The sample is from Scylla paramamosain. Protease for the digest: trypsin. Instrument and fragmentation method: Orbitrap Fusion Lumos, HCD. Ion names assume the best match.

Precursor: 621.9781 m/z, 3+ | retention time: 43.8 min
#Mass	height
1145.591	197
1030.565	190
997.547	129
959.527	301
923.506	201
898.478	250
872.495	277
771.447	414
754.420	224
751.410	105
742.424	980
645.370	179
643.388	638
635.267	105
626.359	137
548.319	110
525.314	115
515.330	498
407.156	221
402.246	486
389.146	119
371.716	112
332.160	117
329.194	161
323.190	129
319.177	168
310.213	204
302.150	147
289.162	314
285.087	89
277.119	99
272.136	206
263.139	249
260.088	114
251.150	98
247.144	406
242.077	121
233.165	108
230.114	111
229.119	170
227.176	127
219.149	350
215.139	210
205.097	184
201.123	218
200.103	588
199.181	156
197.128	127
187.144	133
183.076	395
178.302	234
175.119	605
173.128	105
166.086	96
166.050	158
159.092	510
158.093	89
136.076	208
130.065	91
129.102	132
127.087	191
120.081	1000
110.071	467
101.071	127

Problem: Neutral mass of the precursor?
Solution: 1862.912 Da, where the mass equals 3 times (m/z − 1.00728).

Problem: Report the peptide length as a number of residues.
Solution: The peptide has 17 residues.

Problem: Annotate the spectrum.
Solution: 175.119: y1 +R; 289.162: y2 +N; 402.246: y3 +L; 515.330: y4 +L; 643.388: y5 +Q; 771.447: y6 +Q; 872.495: y7 +T; 959.527: y8 +S; 1030.565: y9 +A; 1145.591: y10 +D; 200.103: b2 +AQ; 158.093: y1-17; 272.136: y2-17; 626.359: y5-17; 754.420: y6-17; 183.076: b2-17; 319.177: a3; 199.181: int LL-28; 201.123: int DL-28; 205.097: int FG; 227.176: int LL; 229.119: int DL; 230.114: int TQ; 242.077: int GSD-18; 260.088: int GSD; 407.156: int FGSD; 101.071: imm. Q; 120.081: imm. F

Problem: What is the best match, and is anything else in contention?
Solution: AQFGSDLDASTQQLLNR
ID confidence: 99%
Next best: none close

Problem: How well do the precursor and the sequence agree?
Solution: The calculated value is m/z 621.9780, and the resulting error is +0.1 ppm.

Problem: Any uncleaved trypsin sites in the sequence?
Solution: Count: 0.

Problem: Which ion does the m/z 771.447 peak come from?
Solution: m/z 771.447, ion y6, the last 6 residues (QQLLNR), charge 1+.